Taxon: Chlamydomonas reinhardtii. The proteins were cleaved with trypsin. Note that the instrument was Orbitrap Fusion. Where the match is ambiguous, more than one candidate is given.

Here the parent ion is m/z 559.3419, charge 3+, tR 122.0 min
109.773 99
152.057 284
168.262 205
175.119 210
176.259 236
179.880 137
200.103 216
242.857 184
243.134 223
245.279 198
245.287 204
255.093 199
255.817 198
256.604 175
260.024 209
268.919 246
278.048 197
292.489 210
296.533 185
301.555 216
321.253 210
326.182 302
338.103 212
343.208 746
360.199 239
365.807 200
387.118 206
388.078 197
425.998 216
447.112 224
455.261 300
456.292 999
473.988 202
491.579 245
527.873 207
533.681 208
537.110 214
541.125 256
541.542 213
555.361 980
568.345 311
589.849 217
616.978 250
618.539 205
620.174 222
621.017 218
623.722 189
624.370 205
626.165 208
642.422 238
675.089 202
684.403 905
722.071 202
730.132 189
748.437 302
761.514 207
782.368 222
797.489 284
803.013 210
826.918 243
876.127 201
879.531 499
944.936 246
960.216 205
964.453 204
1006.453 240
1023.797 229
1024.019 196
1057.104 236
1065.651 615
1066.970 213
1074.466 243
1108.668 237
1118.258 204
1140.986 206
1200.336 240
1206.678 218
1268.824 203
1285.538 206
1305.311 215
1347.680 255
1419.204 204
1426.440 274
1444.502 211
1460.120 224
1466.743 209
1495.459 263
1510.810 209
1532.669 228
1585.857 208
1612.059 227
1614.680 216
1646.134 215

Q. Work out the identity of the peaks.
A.
y1	175.119
y3	343.208
y4	456.292
y5	555.361
y6	684.403
y7	797.489
y10	1108.668
b5	455.261
b6	568.345
b9	879.531
y3-NH3	326.182
b8-H2O	748.437

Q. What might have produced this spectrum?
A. AAAQLLPTLLEVLPAR (confident)

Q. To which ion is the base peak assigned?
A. m/z 456.292 is assigned as y4, that is, the last 4 residues (LPAR), charge 1+.